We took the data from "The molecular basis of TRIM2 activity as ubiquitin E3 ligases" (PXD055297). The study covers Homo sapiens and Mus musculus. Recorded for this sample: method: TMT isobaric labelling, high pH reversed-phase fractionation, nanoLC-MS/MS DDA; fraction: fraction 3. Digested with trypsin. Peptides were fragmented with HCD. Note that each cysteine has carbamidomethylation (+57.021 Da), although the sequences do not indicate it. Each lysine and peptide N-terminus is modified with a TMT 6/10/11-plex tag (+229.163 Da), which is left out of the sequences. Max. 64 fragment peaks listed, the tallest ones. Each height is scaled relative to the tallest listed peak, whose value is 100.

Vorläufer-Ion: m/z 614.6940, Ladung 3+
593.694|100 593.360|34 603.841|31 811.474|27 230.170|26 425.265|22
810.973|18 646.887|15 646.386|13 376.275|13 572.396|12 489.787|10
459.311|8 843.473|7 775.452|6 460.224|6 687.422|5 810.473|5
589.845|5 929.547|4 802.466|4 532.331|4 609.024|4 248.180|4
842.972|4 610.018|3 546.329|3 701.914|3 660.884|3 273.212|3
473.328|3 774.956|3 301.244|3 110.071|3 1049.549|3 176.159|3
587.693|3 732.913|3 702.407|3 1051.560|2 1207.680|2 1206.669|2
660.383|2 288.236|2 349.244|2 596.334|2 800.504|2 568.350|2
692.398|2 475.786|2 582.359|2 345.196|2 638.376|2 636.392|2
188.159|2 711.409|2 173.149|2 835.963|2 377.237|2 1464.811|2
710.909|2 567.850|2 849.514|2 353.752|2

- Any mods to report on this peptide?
  Yes, this peptide carries oxidation on M8.

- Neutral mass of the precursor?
  Multiplying (m/z − 1.00728) by 3 gives a neutral mass of 1841.060 Da.

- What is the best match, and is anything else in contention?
  * FKDELDIM[Oxidation]K (confident, 99%)

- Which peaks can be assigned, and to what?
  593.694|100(unassigned) 593.360|34(precursor-CH4SO+++) 603.841|31(b6++) 811.474|27(unassigned) 230.170|26(intact tag) 425.265|22(b3++)
810.973|18(unassigned) 646.887|15(unassigned) 646.386|13(unassigned) 376.275|13(y1) 572.396|12(y3-CH4SO) 489.787|10(b4++)
459.311|8(y2-CH4SO) 843.473|7(unassigned) 775.452|6(unassigned) 460.224|6(unassigned) 687.422|5(y4-CH4SO) 810.473|5(unassigned)
589.845|5(unassigned) 929.547|4(y6-CH4SO) 802.466|4(unassigned) 532.331|4(unassigned) 609.024|4(precursor-NH3+++) 248.180|4(unassigned)
842.972|4(unassigned) 610.018|3(unassigned) 546.329|3(b5++) 701.914|3(unassigned) 660.884|3(b7++ 13C) 273.212|3(unassigned)
473.328|3(unassigned) 774.956|3(unassigned) 301.244|3(unassigned) 110.071|3(unassigned) 1049.549|3(unassigned) 176.159|3(unassigned)
587.693|3(unassigned) 732.913|3(unassigned) 702.407|3(unassigned) 1051.560|2(unassigned) 1207.680|2(b6 13C) 1206.669|2(b6)
660.383|2(b7++) 288.236|2(unassigned) 349.244|2(a1) 596.334|2(unassigned) 800.504|2(y5-CH4SO) 568.350|2(unassigned)
692.398|2(unassigned) 475.786|2(unassigned) 582.359|2(unassigned) 345.196|2(unassigned) 638.376|2(unassigned) 636.392|2(y3)
188.159|2(unassigned) 711.409|2(unassigned) 173.149|2(unassigned) 835.963|2(unassigned) 377.237|2(b1) 1464.811|2(unassigned)
710.909|2(unassigned) 567.850|2(unassigned) 849.514|2(b3) 353.752|2(unassigned)

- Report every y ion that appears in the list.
  y1 and y3.

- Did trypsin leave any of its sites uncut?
  Yes: after K2 (1 in all).